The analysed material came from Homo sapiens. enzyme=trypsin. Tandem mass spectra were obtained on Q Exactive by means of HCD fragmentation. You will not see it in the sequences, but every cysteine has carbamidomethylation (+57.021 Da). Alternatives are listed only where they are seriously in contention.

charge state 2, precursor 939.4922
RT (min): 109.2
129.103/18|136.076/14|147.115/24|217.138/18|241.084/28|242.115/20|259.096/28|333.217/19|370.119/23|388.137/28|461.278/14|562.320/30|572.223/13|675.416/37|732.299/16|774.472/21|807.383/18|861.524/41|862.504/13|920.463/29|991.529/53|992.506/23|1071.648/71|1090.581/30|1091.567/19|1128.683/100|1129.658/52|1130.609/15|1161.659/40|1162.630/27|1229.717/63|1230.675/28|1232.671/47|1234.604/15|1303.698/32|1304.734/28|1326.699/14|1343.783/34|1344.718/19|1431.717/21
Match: EEEFNTGPLSVLTQSVK, probability 99%
Theoretical neutral mass: 1876.9418 Da
Error: +14.9 ppm
Matched intensity: 50%
Source protein: Small nuclear ribonucleoprotein Sm D2 (SNRPD2, P62316)
Location: 21-37
Organism: Homo sapiens
Cleavage: one end was not made by the enzyme
Stretches of unproven order: P8-L9, S15-V16
Peak assignments:
y1	147.115
y3	333.217
y4	461.278
y5	562.320
y6	675.416
y7	774.472
y8	861.524
y10	1071.648
y11	1128.683
y12	1229.717
y13	1343.783
b2	259.096
b3	388.137
y1-18	129.103
b2-18	241.084
b3-18	370.119
b6-18	732.299